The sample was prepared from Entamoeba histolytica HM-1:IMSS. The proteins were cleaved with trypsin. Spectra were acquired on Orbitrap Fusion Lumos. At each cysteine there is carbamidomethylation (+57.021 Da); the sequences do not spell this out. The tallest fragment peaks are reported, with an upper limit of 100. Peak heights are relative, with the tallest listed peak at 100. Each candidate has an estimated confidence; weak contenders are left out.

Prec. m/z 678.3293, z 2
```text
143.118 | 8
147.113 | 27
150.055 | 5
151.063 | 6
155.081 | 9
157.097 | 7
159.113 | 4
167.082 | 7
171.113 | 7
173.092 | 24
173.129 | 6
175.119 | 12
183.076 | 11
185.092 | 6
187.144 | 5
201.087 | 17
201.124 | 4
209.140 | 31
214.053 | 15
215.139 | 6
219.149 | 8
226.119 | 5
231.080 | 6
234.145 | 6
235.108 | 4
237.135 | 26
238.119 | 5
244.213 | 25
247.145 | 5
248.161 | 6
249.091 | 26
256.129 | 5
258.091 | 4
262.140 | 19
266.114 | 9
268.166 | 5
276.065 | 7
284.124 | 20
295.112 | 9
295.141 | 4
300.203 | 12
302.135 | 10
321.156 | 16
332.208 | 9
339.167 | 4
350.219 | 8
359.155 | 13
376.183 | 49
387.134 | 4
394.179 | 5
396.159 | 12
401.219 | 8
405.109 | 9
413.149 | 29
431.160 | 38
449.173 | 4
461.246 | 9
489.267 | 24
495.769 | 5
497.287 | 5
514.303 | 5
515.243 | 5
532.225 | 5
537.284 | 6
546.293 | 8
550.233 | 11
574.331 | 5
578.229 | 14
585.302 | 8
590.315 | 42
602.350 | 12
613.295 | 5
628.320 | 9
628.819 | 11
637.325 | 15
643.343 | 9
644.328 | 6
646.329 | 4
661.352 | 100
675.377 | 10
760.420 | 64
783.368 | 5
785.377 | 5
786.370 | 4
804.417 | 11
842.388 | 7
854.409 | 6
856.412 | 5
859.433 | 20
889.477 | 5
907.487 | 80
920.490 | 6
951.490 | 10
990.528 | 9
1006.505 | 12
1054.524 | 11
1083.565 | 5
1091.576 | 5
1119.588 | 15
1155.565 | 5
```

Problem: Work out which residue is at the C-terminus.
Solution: It is lysine (K).

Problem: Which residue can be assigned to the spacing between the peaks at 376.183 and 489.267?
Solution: Gap 113.084: leucine or isoleucine (L/I), residue mass 113.084.

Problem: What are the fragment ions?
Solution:
147.113: y1 +K
262.140: y2 +D
376.183: y3 +N
489.267: y4 +I
590.315: y5 +T
661.352: y6 +A
760.420: y7 +V
907.487: y8 +F
1054.524: y9 +M(ox)
1155.565: y10 +T
201.087: b2 +EA
302.135: b3 +T
449.173: b4 +M(ox)
359.155: y3-NH3
643.343: y6-H2O
644.328: y6-NH3
889.477: y8-H2O
990.528: y9-CH4SO
1091.576: y10-CH4SO
183.076: b2-H2O
284.124: b3-H2O
431.160: b4-H2O
578.229: b5-H2O
173.092: a2
646.329: p-CH4SO(2+)
143.118: internal-VA-CO
171.113: internal-VA
187.144: internal-TI-CO
215.139: internal-TI
219.149: internal-FV-CO
231.080: internal-TM(ox)-H2O
247.145: internal-FV
249.091: internal-TM(ox)
295.112: internal-M(ox)F
394.179: internal-M(ox)FV
396.159: internal-TM(ox)F

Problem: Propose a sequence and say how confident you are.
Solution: EATM(ox)FVATINDK (0.99)
Probably co-isolated: HVIFPCPTGVTK, 2+, precursor 678.36. Ions: b2 237.135, y2 248.161, b3 350.219, b4 497.287, y6 602.350, y8 859.433, y9 1006.505, y10 1119.588